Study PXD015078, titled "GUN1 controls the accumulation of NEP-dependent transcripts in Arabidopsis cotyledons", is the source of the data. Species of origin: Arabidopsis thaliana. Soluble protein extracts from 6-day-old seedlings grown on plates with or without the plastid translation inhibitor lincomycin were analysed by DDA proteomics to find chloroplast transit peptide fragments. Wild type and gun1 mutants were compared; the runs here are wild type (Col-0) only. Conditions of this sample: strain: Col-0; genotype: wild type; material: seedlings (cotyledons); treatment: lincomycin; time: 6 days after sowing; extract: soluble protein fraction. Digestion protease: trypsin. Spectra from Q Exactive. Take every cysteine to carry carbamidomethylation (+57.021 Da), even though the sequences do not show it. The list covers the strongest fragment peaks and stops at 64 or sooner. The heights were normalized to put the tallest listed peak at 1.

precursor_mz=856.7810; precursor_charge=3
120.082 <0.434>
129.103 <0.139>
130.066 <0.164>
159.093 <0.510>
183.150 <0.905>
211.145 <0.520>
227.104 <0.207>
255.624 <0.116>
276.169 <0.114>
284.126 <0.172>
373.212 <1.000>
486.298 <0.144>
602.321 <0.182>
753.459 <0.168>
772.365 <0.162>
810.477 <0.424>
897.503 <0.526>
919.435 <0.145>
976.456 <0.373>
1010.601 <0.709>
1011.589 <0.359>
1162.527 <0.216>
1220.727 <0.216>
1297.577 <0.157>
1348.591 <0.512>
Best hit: LGFHTTDFGWGEPILSGPVALPEK [fairly confident]
PTMs: none
Chemical formula: C121H178N28O34
Explained intensity: 89%
Precursor neutral mass: 2567.321 Da
What each peak is: imm. F (120.082), y1-H2O (129.103), y2-NH3²⁺ (130.066), imm. W (159.093), internal PI-CO (183.150), internal PI (211.145), internal EP (227.104), internal GEP (284.126), y3 (373.212), y4 (486.298), y7 (753.459), b7 (772.365), y8 (810.477), y9 (897.503), b8 (919.435), b9 (976.456), y10 (1010.601), b10 (1162.527), y12 (1220.727), b12 (1348.591)